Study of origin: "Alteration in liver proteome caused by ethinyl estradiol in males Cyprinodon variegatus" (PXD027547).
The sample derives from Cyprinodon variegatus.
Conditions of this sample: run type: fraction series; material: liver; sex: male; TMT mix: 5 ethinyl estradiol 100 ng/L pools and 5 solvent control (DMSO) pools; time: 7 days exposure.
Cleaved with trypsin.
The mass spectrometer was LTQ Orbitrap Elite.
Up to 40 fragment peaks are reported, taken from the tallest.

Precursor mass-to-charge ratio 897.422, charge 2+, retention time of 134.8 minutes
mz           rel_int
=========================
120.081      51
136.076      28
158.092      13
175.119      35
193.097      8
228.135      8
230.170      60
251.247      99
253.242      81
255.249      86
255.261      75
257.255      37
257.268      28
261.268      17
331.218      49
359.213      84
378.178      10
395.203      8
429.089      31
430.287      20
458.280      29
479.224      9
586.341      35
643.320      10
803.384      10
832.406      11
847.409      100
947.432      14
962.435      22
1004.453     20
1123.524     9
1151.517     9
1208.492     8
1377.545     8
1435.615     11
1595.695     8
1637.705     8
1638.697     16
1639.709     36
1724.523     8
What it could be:
* (tmt)-EVQMDDGFFTGYR, 0.99
Molecular formula: C77[13C]4H117N18[15N]O25S
Theoretical neutral mass: 1792.8293 Da
Backbone bonds with an ion: 9 of 12
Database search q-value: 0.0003
Protein match: Xanthine dehydrogenase/oxidase (A0A3Q2CXN6)
Residues: 400-412
Organism: Cyprinodon variegatus
Order not shown by the fragments: M4-D5, F9-T10, G11-Y12
Labelled peaks:
* 120.081 = imm. F
* 136.076 = imm. Y
* 158.092 = y1-17
* 175.119 = y1
* 228.135 = internal VQ
* 230.170 = cleaved tag
* 331.218 = a1
* 359.213 = b1
* 378.178 = y3-17
* 395.203 = y3
* 430.287 = a2
* 458.280 = b2
* 479.224 = y4-17
* 586.341 = b3
* 643.320 = y5
* 832.406 = b5
* 847.409 = y7
* 947.432 = b6
* 962.435 = y8
* 1004.453 = b7
* 1123.524 = a8
* 1151.517 = b8
* 1208.492 = y10